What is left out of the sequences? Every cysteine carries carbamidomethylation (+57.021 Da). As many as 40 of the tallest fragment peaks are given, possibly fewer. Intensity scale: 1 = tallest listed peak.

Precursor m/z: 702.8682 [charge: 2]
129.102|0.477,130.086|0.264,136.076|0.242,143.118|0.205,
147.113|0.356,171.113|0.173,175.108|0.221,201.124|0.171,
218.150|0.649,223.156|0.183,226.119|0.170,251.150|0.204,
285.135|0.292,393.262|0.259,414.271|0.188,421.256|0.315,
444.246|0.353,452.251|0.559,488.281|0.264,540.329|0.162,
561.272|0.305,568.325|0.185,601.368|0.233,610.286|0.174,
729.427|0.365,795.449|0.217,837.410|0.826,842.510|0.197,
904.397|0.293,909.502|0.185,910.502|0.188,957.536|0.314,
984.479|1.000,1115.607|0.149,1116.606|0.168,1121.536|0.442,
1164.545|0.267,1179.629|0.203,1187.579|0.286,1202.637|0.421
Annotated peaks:
984.48 → y_9
837.41 → y_8
218.15 → y_2
129.10 → y_1-H2O
1121.54 → y_10
147.11 → y_1
421.26 → b_4
561.27 → y_10++
285.14 → int. HF
1187.58 → b_11
130.09 → y_1-NH3
393.26 → a_4
136.08 → imm Y
795.45 → b_8
143.12 → a_2
251.15 → int. LH
910.50 → b_9 M+1
568.33 → b_5
909.50 → b_9
223.16 → int. LH-CO
610.29 → y_5
171.11 → b_2
201.12 → y_2-NH3
540.33 → a_5
Interpretation: GILHFGAVNYDAK (high, 99%)
Modifications: none; Formula: C65H97N17O18; Precursor mass error: +1.5 ppm; Intensity explained: 64%; Bonds covered: 8 of 12; Protein match: Beta-glucuronidase (Fjoh_2082, A5FI57); Location: 122-134; Organism: Flavobacterium johnsoniae; Precursor neutral mass: 1403.722 Da

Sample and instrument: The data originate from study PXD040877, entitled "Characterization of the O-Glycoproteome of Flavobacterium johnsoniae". Origin (species): Flavobacterium johnsoniae UW101. The sample: strain: UW101; extract: SDS-PAGE gel bands, trypsin digest. The peptides result from digestion with trypsin. Acquisition instrument: Orbitrap Fusion Lumos.